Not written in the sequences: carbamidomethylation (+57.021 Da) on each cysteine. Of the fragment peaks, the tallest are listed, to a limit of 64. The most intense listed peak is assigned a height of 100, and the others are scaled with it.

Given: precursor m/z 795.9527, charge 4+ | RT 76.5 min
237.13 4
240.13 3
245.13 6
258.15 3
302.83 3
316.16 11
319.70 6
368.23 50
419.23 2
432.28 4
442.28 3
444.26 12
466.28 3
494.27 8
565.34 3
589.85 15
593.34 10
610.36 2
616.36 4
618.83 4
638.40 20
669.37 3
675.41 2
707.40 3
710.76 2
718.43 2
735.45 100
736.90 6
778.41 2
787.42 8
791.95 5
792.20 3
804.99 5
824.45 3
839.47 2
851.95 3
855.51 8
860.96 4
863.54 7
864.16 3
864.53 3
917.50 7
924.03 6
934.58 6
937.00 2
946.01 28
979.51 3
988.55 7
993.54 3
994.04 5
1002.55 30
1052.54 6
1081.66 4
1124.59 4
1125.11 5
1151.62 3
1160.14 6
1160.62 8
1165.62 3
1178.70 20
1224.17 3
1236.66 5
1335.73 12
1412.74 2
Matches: unidentified
Neutral mass: 3179.782 Da

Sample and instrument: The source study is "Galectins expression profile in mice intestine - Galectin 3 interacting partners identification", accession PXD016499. Taxonomy: Mus musculus. Sample conditions: strain: C57BL/6; material: jejunum enterocytes. The digest was prepared with trypsin. Peptides were fragmented with HCD.